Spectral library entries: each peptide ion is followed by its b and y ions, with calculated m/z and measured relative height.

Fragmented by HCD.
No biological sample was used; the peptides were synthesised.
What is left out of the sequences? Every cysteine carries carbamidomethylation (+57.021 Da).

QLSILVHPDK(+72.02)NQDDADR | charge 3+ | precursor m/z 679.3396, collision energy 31
175.119[1000] (y1)
181.095[34] (y3(2+))
242.150[151] (b2)
290.146[7] (y2)
329.182[97] (b3)
361.183[281] (y3)
417.173[305] (y7(2+))
476.210[308] (y4)
517.231[17] (y8(2+))
555.350[12] (b5)
591.237[267] (y5)
602.340[6] (b10(2+))
623.271[848] (y10(2+))
691.800[288] (y11(2+))
719.295[176] (y6)
741.334[299] (y12(2+))
791.477[9] (b7)
797.876[567] (y13(2+))
833.338[156] (y7)
854.418[221] (y14(2+))
897.934[612] (y15(2+))
931.450[60] (b16(2+))
954.477[347] (y16(2+))
1003.557[11] (b9)
1033.454[100] (y8)
1148.481[184] (y9)
1245.534[698] (y10)
1382.593[67] (y11)

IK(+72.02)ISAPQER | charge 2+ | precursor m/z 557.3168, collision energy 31
175.119[224] (y1)
265.140[2] (y4(2+))
300.659[2] (y5(2+))
304.162[38] (y2)
314.207[567] (b2)
427.292[92] (b3)
432.220[12] (y3)
500.775[39] (y8(2+))
514.324[12] (b4)
529.273[196] (y4)
585.361[8] (b5)
600.310[116] (y5)
682.413[18] (b6)
687.342[733] (y6)
800.426[1000] (y7)
939.515[3] (b8)
1000.542[86] (y8)

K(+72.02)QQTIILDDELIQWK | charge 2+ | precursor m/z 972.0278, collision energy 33
147.113[81] (y1)
329.182[1000] (b2)
333.192[347] (y2)
457.241[349] (b3)
461.251[403] (y3)
558.288[219] (b4)
574.335[279] (y4)
671.372[135] (b5)
687.419[152] (y5)
784.456[67] (b6)
816.461[131] (y6)
897.540[20] (b7)
931.488[115] (y7)
1046.515[259] (y8)
1127.594[32] (b9)
1159.599[406] (y9)
1256.637[48] (b10)
1272.683[519] (y10)
1385.767[176] (y11)
1486.815[165] (y12)
1614.874[102] (y13)

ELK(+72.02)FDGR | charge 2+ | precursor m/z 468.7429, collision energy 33
175.119[425] (y1)
232.140[1000] (y2)
243.134[36] (b2)
347.167[471] (y3)
347.680[189] (y5(2+))
443.250[48] (b3)
494.236[997] (y4)
694.352[656] (y5)
807.436[24] (y6)

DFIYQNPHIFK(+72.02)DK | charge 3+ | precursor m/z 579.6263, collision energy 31
147.113[374] (y1)
262.140[290] (y2)
263.103[1000] (b2)
376.187[185] (b3)
430.237[491] (y6(2+))
478.764[295] (y7(2+))
535.785[54] (y8(2+))
609.324[420] (y4)
667.309[52] (b5)
681.346[754] (y10(2+))
722.408[151] (y5)
737.888[156] (y11(2+))
781.352[51] (b6)
811.422[20] (y12(2+))
956.520[713] (y7)
1070.563[374] (y8)
1128.547[17] (b9)
1361.685[112] (y10)

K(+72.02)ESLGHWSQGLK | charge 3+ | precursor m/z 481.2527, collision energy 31
147.113[761] (y1)
159.113[19] (y3(2+))
209.103[11] (b3(2+))
260.197[98] (y2)
266.658[8] (y5(2+))
317.218[135] (y3)
330.166[274] (b2)
362.685[118] (b6(2+))
417.198[203] (b3)
428.227[586] (y7(2+))
445.277[91] (y4)
455.725[2] (b7(2+))
456.738[351] (y8(2+))
499.241[66] (b8(2+))
513.280[182] (y9(2+))
530.282[36] (b4)
532.309[428] (y5)
556.796[1000] (y10(2+))
563.270[57] (b9(2+))
587.304[104] (b5)
591.781[190] (b10(2+))
621.317[422] (y11(2+))
718.388[876] (y6)
724.362[194] (b6)
855.447[61] (y7)
910.442[40] (b7)
912.469[198] (y8)
997.474[20] (b8)
1025.553[14] (y9)
1125.532[3] (b9)
1182.554[49] (b10)

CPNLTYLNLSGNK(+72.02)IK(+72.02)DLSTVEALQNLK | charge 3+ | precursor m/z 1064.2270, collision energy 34
147.113[461] (y1)
260.197[334] (y2)
374.240[878] (y3)
502.298[611] (y4)
615.382[544] (y5)
686.420[671] (y6)
815.462[1000] (y7)
914.531[596] (y8)
1015.578[783] (y9)
1102.610[981] (y10)
1330.721[426] (y12)

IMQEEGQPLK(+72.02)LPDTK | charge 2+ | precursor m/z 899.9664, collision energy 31
147.113[169] (y1)
248.160[385] (y2)
363.187[116] (y3)
373.190[309] (b3)
443.766[16] (y7(2+))
460.240[1000] (y4)
492.292[33] (y8(2+))
502.233[105] (b4)
573.324[383] (y5)
631.276[81] (b5)
688.297[53] (b6)
773.440[88] (y6)
816.356[66] (b7)
886.524[7] (y7)
983.577[719] (y8)
1026.492[8] (b9)
1168.657[102] (y10)
1226.609[55] (b10)
1297.700[77] (y11)
1339.693[11] (b11)
1426.742[91] (y12)
1554.801[11] (y13)

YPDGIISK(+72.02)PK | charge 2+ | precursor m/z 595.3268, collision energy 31
147.113[128] (y1)
244.166[516] (y2)
261.123[197] (b2)
376.150[152] (b3)
433.172[77] (b4)
444.282[85] (y3)
465.269[13] (y8(2+))
473.748[19] (b8(2+))
513.795[1000] (y9(2+))
522.274[15] (b9(2+))
531.314[417] (y4)
546.256[75] (b5)
644.398[793] (y5)
659.340[26] (b6)
746.372[23] (b7)
757.482[54] (y6)
814.503[356] (y7)
929.530[775] (y8)
1026.583[204] (y9)
1043.541[2] (b9)

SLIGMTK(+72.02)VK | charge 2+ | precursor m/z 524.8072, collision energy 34
147.113[118] (y1)
201.123[505] (b2)
246.181[47] (y2)
314.207[41] (b3)
339.696[16] (y5(2+))
371.229[34] (b4)
424.749[22] (y7(2+))
446.297[113] (y3)
547.345[191] (y4)
603.317[32] (b6)
678.385[109] (y5)
735.407[1000] (y6)
848.491[571] (y7)

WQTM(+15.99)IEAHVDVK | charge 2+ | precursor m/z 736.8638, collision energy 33
147.113[595] (y1)
246.181[1000] (y2)
315.145[548] (b2)
361.208[325] (y3)
416.193[122] (b3)
460.277[235] (y4)
597.336[335] (y5)
614.277[71] (b10(2+))
668.373[356] (y6)
797.415[511] (y7)
910.499[432] (y8)
1013.451[117] (b8)
1057.535[237] (y9)
1158.582[705] (y10)
1227.546[105] (b10)

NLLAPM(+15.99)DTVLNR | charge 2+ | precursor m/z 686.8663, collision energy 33
175.119[740] (y1)
228.134[934] (b2)
289.162[97] (y2)
341.218[900] (b3)
402.246[91] (y3)
412.255[129] (b4)
481.242[911] (y8(2+))
602.362[282] (y5)
717.389[260] (y6)
864.424[142] (y7)
961.477[1000] (y8)
1032.514[516] (y9)
1145.598[311] (y10)

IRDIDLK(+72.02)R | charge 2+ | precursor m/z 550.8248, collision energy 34
175.119[1000] (y1)
270.192[121] (b2)
375.235[82] (y2)
385.219[197] (b3)
463.769[21] (b7(2+))
488.319[793] (y3)
494.283[117] (y7(2+))
498.303[67] (b4)
603.346[156] (y4)
613.330[910] (b5)
716.430[260] (y5)
726.414[279] (b6)
831.457[594] (y6)
926.531[311] (b7)